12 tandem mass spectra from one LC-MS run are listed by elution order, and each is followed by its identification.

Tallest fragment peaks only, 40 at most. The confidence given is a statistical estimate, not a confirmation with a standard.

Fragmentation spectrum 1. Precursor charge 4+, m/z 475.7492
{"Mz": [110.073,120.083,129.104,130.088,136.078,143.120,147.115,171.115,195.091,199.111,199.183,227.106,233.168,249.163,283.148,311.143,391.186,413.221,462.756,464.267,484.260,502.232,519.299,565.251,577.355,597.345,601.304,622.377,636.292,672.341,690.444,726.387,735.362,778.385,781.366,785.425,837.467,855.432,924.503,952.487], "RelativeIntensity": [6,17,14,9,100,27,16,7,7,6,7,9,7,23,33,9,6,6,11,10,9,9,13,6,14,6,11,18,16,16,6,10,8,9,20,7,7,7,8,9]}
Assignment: YITRDEVAPEELAHEK [very high]
Share of listed intensity explained: 53%; Cleavages seen: 8 of 15; Neutral mass: 1898.968 Da
Fragment annotation: {"imm Y": 136.078, "int. VA-CO": 143.120, "a2": 249.163, "y1": 147.115, "y1-H2O": 129.104, "y6": 726.387, "y8": 952.487, "int. PE": 227.106, "b6": 778.385, "y4": 484.260, "y1-NH3": 130.088, "int. TRDE": 502.232, "int. VA": 171.115, "y7": 855.432, "int. PE-CO": 199.111, "y5": 597.345, "imm H": 110.073, "y3": 413.221}

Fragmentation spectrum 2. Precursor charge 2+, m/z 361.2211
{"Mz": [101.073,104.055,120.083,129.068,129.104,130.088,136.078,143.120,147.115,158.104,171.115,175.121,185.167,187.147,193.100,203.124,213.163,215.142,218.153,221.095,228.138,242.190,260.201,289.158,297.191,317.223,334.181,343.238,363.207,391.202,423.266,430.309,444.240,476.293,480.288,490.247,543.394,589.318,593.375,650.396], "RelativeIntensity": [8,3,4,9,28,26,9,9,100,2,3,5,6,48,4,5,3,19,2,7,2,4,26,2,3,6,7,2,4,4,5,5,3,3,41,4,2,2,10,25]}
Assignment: AGIGYLK [very high]
Share of listed intensity explained: 72%; Cleavages seen: 6 of 6; Neutral mass: 720.428 Da
Fragment annotation: {"y1": 147.115, "y4": 480.288, "y1-H2O": 129.104, "y2": 260.201, "y1-NH3": 130.088, "y6": 650.396, "y5": 593.375, "int. GI-CO": 143.120, "b2": 129.068, "imm Y": 136.078, "a2": 101.073, "int. IGY": 334.181, "int. GY": 221.095, "y3": 423.266, "int. GIGY": 391.202, "int. GY-CO": 193.100, "y2-H2O": 242.190, "int. GI": 171.115, "y5 2+": 297.191, "int. GIG": 228.138}

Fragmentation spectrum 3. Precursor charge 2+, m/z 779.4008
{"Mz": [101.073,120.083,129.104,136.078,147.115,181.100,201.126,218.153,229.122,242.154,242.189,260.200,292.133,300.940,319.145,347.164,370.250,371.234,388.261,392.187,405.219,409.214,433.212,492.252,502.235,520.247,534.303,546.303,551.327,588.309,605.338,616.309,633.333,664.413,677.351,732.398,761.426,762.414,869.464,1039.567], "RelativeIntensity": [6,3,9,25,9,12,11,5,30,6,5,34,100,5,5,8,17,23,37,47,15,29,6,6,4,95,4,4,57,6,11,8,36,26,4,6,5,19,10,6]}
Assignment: GFNAEGIHGDLTQAK [high]
Share of listed intensity explained: 11%; Cleavages seen: 7 of 14; Neutral mass: 1556.787 Da
Fragment annotation: {"y2-NH3": 201.126, "y8": 869.464, "y1-H2O": 129.104, "y1": 147.115, "y7": 732.398, "y10": 1039.567, "b9-H2O 2+": 433.212, "imm Q": 101.073, "b3": 319.145, "y2": 218.153, "y13 2+": 677.351, "imm F": 120.083}

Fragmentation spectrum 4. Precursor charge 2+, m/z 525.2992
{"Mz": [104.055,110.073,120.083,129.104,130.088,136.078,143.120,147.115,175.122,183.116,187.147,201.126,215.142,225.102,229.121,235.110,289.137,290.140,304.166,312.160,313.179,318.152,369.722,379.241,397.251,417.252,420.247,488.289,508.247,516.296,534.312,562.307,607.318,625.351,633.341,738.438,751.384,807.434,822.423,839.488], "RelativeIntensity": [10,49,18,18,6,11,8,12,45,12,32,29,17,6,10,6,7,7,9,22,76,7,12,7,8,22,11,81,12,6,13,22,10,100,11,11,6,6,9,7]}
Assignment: (pyro)-QVTIHALER [very high]
Share of listed intensity explained: 76%; Cleavages seen: 7 of 8; Neutral mass: 1048.584 Da
Fragment annotation: {"y5": 625.351, "y4": 488.289, "y5 2+": 313.179, "imm H": 110.073, "y1": 175.122, "int. TI-CO": 187.147, "int. VT": 201.126, "b3": 312.160, "b5": 562.307, "y3": 417.252, "int. TI": 215.142, "a5": 534.312, "a2": 183.116, "y6 2+": 369.722, "y7 2+": 420.247, "y6": 738.438, "b6": 633.341, "y2": 304.166, "y7": 839.488, "precursor-H2O 2+": 516.296}

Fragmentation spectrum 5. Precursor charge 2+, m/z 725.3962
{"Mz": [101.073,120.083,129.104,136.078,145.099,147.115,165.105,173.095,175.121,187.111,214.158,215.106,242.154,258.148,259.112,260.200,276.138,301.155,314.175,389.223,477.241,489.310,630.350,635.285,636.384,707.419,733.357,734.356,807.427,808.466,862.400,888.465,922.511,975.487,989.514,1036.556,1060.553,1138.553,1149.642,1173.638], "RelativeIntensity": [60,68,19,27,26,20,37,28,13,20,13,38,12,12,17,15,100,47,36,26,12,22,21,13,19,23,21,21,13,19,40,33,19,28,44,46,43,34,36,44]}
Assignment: TAQLNNTAFTQLK [very high]
Share of listed intensity explained: 41%; Cleavages seen: 10 of 12; Neutral mass: 1448.778 Da
Fragment annotation: {"imm F": 120.083, "imm Q": 101.073, "b3": 301.155, "y9": 1036.556, "y10": 1149.642, "b2": 173.095, "a2": 145.099, "y6": 707.419, "y4": 489.310, "y11-H2O 2+": 630.350, "y1": 147.115, "y8": 922.511, "y1-H2O": 129.104, "y5": 636.384, "y7": 808.466, "y2": 260.200}
Another precursor seems to contribute: DVVYIEAEESAAR/2 at m/z 726.37, with y1 175.121, b2 215.106, b3 314.175, b4 477.241, y7 733.357, y8 862.400, y9 975.487, y10 1138.553

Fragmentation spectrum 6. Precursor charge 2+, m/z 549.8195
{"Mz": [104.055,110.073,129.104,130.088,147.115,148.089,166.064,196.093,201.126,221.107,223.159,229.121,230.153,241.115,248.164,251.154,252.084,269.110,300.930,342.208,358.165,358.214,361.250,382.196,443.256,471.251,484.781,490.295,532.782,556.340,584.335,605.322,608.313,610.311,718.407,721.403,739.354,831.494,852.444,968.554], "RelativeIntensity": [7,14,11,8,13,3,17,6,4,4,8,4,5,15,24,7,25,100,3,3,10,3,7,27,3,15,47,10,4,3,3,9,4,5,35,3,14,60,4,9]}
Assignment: DILAGASLPNK [high]
Share of listed intensity explained: 7%; Cleavages seen: 4 of 10; Neutral mass: 1097.624 Da
Fragment annotation: {"y1": 147.115, "y1-NH3": 130.088, "b7-H2O": 610.311, "a2": 201.126, "b2": 229.121, "b3": 342.208, "y3": 358.214}

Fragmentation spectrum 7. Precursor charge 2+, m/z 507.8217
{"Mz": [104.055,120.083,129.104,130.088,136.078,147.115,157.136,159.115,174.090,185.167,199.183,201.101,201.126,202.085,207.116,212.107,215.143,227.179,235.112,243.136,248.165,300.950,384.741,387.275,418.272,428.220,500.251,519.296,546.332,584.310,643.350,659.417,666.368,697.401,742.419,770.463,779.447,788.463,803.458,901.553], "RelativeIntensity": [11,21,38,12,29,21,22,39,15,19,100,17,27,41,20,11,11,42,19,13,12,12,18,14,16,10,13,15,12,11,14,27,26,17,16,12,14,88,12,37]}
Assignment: ILELQGITK [very high]
Share of listed intensity explained: 50%; Cleavages seen: 7 of 8; Neutral mass: 1013.629 Da
Fragment annotation: {"a2": 199.183, "y7": 788.463, "b2": 227.179, "y1-H2O": 129.104, "y8": 901.553, "y4-NH3 2+": 201.126, "y6": 659.417, "y1": 147.115, "y4": 418.272, "int. LE": 243.136, "y5": 546.332, "y1-NH3": 130.088, "y2": 248.165, "int. IT": 215.143, "int. ELQG": 428.220}

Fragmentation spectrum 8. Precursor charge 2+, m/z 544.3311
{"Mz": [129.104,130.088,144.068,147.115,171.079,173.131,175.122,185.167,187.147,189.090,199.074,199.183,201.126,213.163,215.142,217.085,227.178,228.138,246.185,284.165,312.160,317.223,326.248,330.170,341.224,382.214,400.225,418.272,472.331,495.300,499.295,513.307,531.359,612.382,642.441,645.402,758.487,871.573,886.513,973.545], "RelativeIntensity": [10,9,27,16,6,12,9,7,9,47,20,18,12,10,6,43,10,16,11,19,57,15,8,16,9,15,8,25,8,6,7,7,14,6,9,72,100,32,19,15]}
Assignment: DTILNITAVK [very high]
Share of listed intensity explained: 74%; Cleavages seen: 8 of 9; Neutral mass: 1086.648 Da
Fragment annotation: {"y7": 758.487, "y6": 645.402, "b3-H2O": 312.160, "a2": 189.090, "b2": 217.085, "y8": 871.573, "y4": 418.272, "b2-H2O": 199.074, "int. IL-CO": 199.183, "int. LN": 228.138, "y1": 147.115, "b3": 330.170, "y3": 317.223, "y5": 531.359, "y2": 246.185, "y1-H2O": 129.104, "int. IL": 227.178, "int. ILN": 341.224, "int. TI-CO": 187.147, "y1-NH3": 130.088, "int. NITA": 400.225, "int. TI": 215.142}

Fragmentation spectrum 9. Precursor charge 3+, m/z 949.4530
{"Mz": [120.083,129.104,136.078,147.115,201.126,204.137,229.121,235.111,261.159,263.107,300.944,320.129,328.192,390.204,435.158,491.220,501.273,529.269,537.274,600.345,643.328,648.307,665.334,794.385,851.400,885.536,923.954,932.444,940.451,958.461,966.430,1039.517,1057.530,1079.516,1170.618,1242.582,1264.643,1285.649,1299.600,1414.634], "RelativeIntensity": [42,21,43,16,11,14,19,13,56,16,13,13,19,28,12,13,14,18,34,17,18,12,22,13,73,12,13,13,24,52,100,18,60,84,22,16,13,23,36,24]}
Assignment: EDAAAKGDTVVIDFDGYLDGEQFEGGK [very high]
Share of listed intensity explained: 93%; Cleavages seen: 17 of 26; Neutral mass: 2845.337 Da
Fragment annotation: {"y9": 966.430, "y10": 1079.516, "y8": 851.400, "b11": 1057.530, "y3": 261.159, "b10": 958.461, "imm Y": 136.078, "imm F": 120.083, "y12": 1299.600, "y5": 537.274, "y4": 390.204, "b10-H2O": 940.451, "y13": 1414.634, "b13": 1285.649, "y6": 665.334, "b12": 1170.618, "y1-H2O": 129.104, "int. VID": 328.192, "int. ID": 229.121, "b11 2+": 529.269, "b11-H2O": 1039.517, "b13 2+": 643.328, "y11": 1242.582, "int. DF": 263.107, "y1": 147.115, "y2": 204.137, "b18-NH3 2+": 932.444, "y7": 794.385, "int. IDFD": 491.220, "int. DF-CO": 235.111, "int. FDG": 320.129, "y6-NH3": 648.307, "int. DFDG": 435.158, "int. TV": 201.126}

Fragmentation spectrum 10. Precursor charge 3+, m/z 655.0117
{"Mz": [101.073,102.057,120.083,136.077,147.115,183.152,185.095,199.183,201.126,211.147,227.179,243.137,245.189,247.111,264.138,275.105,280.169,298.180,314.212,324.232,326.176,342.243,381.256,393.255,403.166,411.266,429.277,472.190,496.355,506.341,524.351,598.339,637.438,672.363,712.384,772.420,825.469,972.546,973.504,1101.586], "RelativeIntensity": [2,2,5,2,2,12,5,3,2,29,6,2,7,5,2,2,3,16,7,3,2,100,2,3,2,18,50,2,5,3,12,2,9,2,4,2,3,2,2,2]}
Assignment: QYQSILEEFLNSHNIK [high]
Share of listed intensity explained: 10%; Cleavages seen: 8 of 15; Neutral mass: 1962.013 Da
Fragment annotation: {"imm F": 120.083, "y6": 712.384, "y7": 825.469, "a1": 101.073, "a2": 264.138, "y11 2+": 672.363, "imm Y": 136.077, "y8": 972.546, "b3-NH3": 403.166, "y5": 598.339, "y1": 147.115, "imm E": 102.057, "b2-NH3": 275.105, "y9": 1101.586, "y13 2+": 772.420}

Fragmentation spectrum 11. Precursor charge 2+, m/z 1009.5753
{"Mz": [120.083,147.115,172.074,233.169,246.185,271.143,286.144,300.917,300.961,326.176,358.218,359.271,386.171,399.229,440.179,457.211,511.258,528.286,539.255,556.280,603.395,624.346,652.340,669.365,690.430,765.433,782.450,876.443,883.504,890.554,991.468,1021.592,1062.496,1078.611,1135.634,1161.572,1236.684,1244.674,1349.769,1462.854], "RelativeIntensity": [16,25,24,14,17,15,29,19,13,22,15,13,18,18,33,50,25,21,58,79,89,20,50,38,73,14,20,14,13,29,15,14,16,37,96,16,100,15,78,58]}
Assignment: GNVDAVILTGGMSISPFLVK [high]
Share of listed intensity explained: 86%; Cleavages seen: 16 of 19; Neutral mass: 2017.136 Da
Fragment annotation: {"y12": 1236.684, "y11": 1135.634, "y5": 603.395, "b6": 556.280, "y13": 1349.769, "y6": 690.430, "b6-NH3": 539.255, "y14": 1462.854, "b5": 457.211, "b7-NH3": 652.340, "b7": 669.365, "y10": 1078.611, "b5-NH3": 440.179, "y8": 890.554, "int. VDA": 286.144, "y1": 147.115, "b2": 172.074, "a6": 528.286, "b8": 782.450, "b4": 386.171, "int. DAVI": 399.229, "y2": 246.185, "imm F": 120.083, "int. PFL": 358.218, "b3": 271.143, "b8-NH3": 765.433, "y9": 1021.592, "b9": 883.504, "y3": 359.271}

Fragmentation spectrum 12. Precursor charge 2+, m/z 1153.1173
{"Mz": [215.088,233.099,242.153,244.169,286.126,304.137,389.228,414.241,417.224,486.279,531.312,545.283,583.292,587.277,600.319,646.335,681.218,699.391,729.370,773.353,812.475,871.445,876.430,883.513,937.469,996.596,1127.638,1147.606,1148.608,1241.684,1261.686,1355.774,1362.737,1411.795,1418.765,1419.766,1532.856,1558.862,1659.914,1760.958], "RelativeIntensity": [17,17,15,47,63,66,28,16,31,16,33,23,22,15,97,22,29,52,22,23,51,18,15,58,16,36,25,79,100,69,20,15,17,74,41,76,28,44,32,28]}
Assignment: MTALQTTFGINMLALVNNQPK [high]
Share of listed intensity explained: 65%; Cleavages seen: 16 of 20; Neutral mass: 2304.220 Da
Fragment annotation: {"y5": 600.319, "y13": 1411.795, "y11": 1241.684, "b3": 304.137, "b3-H2O": 286.126, "y8": 883.513, "y6": 699.391, "y7": 812.475, "y2": 244.169, "y14": 1558.862, "y9": 996.596, "y15": 1659.914, "b4": 417.224, "a4": 389.228, "y16": 1760.958, "y10": 1127.638, "b5": 545.283, "y5-NH3": 583.292, "b7-H2O": 729.370, "b6": 646.335, "b2-H2O": 215.088, "b2": 233.099, "int. TALQ": 414.241, "y4": 486.279, "int. LQ": 242.153}
Another precursor seems to contribute: VAETGEWIGTLPIGYADGWLR/2 at m/z 1152.60, with y4 531.312, b6 587.277, b7 773.353, y8 937.469, y10 1147.606, y13 1418.765

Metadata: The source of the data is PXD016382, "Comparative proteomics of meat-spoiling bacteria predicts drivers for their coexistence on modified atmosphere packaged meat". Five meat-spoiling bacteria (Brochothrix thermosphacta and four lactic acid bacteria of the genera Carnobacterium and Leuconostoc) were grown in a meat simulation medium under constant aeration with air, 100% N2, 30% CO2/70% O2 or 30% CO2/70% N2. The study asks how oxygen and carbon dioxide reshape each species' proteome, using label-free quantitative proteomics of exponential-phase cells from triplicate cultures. Recorded for this sample: material: bacterial cells; medium: meat simulation medium; time: exponential growth phase. The digesting enzyme was trypsin. Data were collected with HCD fragmentation on Q Exactive HF-X.